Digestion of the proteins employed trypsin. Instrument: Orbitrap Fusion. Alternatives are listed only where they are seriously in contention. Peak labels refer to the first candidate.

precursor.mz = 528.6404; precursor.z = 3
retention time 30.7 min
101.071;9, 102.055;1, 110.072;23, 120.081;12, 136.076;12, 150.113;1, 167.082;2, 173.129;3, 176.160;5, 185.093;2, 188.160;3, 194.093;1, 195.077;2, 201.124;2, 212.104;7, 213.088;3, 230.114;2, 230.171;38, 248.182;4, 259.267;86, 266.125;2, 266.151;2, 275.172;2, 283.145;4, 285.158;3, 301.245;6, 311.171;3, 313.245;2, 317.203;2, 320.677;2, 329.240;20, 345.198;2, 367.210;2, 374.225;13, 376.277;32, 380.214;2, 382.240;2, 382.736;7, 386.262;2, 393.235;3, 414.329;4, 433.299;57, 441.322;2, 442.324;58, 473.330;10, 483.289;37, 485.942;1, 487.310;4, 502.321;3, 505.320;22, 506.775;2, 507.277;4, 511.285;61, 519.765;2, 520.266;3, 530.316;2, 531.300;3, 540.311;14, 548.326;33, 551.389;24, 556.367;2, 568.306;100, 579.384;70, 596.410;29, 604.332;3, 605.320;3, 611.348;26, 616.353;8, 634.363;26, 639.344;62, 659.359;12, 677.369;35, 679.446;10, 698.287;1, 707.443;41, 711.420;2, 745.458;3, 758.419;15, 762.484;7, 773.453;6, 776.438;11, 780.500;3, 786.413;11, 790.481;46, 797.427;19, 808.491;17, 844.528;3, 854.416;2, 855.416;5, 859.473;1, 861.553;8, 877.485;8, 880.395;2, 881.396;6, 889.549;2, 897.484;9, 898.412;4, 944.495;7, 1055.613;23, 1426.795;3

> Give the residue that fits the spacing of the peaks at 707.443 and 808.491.
Here the gap is 101.048, a match for threonine (T) with its residue mass of 101.048.

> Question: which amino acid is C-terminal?
Residue: lysine (K).

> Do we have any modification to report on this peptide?
Yes. Reportable: a TMT 6/10/11-plex tag on the N-terminus, deamidation on N8 and a TMT 6/10/11-plex tag on K10.

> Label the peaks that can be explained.
376.277 y1; 433.299 y2; 548.326 y3; 677.369 y4; 776.438 y5; 877.485 y6; 329.240 b1; 442.324 b2; 579.384 b3; 707.443 b4; 808.491 b5; 530.316 y3-H2O; 531.300 y3-NH3; 266.151 y3-NH3++; 659.359 y4-H2O; 380.214 y5-NH3++; 859.473 y6-H2O; 790.481 b5-H2O; 889.549 b6-H2O; 301.245 a1; 414.329 a2; 551.389 a3; 679.446 a4; 780.500 a5; 101.071 imm Q; 102.055 imm E; 110.072 imm H; 230.171 intact tag

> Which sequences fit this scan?
(+229.16)-VLHQTVEN(+0.98)GK(+229.16) (0.99)